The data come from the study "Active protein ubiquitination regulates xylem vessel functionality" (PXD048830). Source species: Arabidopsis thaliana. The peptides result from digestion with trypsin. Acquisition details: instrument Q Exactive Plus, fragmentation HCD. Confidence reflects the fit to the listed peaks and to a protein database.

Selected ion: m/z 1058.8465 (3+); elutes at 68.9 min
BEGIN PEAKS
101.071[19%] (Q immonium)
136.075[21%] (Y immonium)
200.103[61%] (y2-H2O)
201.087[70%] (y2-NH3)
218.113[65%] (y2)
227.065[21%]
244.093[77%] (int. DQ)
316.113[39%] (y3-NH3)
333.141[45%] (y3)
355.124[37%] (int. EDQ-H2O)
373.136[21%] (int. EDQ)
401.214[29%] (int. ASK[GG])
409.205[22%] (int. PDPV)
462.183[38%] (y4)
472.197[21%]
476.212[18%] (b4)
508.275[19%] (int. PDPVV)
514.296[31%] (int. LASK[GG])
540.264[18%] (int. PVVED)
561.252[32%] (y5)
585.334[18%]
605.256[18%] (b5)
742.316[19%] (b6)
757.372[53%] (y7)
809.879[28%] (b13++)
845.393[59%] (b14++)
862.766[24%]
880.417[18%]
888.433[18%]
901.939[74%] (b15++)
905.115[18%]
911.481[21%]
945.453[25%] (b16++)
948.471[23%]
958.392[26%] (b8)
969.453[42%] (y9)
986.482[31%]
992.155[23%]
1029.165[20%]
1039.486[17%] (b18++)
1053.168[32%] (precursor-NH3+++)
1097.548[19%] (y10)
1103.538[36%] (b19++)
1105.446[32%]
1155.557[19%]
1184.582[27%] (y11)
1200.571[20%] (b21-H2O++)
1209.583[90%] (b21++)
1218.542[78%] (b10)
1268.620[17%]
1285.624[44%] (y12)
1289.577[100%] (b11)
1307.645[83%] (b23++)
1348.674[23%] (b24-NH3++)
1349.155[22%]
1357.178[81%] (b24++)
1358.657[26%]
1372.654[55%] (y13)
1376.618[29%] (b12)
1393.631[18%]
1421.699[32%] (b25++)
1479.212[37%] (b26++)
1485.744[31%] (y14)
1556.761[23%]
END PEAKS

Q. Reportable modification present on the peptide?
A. Yes, list a diglycine remnant of ubiquitin on K13.

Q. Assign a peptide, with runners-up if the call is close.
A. SPYQEHTDFLASK[GG]ALSTSKPDPVVEDQA [99%]

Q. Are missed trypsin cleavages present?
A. No missed sites.

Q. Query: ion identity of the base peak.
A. What appears at m/z 1289.577 is b11, namely the first 11 residues (SPYQEHTDFLA), charge 1+.

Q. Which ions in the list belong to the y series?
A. y2, y3, y4, y5, y7, y9, y10, y11, y12, y13 and y14.